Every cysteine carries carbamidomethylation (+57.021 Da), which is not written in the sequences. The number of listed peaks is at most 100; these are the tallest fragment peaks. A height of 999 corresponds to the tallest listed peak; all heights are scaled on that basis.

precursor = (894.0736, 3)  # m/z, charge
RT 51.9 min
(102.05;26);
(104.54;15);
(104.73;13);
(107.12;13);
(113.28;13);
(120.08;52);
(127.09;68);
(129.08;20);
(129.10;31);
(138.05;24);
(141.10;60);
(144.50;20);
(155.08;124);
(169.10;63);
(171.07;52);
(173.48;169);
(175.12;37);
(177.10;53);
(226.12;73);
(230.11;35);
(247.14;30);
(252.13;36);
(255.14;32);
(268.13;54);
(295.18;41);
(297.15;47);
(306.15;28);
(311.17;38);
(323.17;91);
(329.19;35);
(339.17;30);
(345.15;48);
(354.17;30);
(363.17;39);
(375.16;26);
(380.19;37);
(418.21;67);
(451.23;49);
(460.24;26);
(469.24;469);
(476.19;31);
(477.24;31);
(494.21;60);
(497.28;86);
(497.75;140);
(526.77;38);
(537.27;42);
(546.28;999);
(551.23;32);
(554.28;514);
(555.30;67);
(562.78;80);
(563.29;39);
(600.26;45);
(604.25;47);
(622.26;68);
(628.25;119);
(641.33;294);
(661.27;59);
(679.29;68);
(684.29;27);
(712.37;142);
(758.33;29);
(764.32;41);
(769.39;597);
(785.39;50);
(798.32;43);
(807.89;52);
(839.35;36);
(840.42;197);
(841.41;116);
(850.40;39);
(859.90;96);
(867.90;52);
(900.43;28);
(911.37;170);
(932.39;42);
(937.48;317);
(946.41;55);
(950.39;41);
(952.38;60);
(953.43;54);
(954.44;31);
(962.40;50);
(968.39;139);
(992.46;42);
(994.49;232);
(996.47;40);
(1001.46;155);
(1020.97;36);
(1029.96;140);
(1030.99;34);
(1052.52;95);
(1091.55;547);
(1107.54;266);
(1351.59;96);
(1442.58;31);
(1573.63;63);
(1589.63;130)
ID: GFTGMQGPP[+15.9949]GP[+15.9949]P[+15.9949]GSSGEPGPAGASGPAGPR (35%); GFTGMQGP[+15.9949]P[+15.9949]GPP[+15.9949]GSSGEPGPAGASGPAGPR (20%); GFTGMQGPP[+15.9949]GPP[+15.9949]GSSGEP[+15.9949]GPAGASGPAGPR (10%); something unlisted (35%)
Positional isomers that this scan does not fully resolve.
Peak identities for the first candidate: 546.28: y13 2+ | 769.39: y9 | 1091.55: y13 | 469.24: y11 2+ | 937.48: y11 | 641.33: y7 | 994.49: y12 | 840.42: y10 | 1001.46: y23 2+ | 712.37: y8 | 497.75: y12 2+ | 1029.96: y24 2+ | 1589.63: b17 | 155.08: int(GP) | 323.17: int(PGPA) | 497.28: y5 | 226.12: int(GPA) | 622.26: b6 | 679.29: b7 | 127.09: int(GP-CO) | 169.10: int(PA) | 494.21: b5 | 141.10: int(PA-CO) | 661.27: b7-H2O | 946.41: b10 | 268.13: int(GPP[+15.9949]) | 177.10: a2 | 171.07: int(P[+15.9949]G) | 867.90: y20 2+ | 120.08: Imm-F | 451.23: int(PGPAGA) | 345.15: b4-H2O | 297.15: int(PAGA) | 604.25: b6-H2O | 537.27: y6-NH3 | 992.46: y23-H2O 2+ | 363.17: b4 | 175.12: y1 | 252.13: int(PGP) | 1020.97: y24-H2O 2+ | 329.19: y3 | 255.14: y2-NH3 | 476.19: b5-H2O | 1442.58: b16-H2O | 758.33: b8-H2O | 306.15: b3 | 460.24: y11-H2O 2+ | 102.05: Imm-E

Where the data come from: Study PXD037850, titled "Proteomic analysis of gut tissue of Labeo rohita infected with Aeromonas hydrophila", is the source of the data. The sample derives from Labeo rohita. The sample: material: intestine tissue; treatment: vehicle (PBS injection); time: 48 hours post infection. Digestion was done with trypsin. Instrument = Orbitrap Fusion; fragmentation = HCD.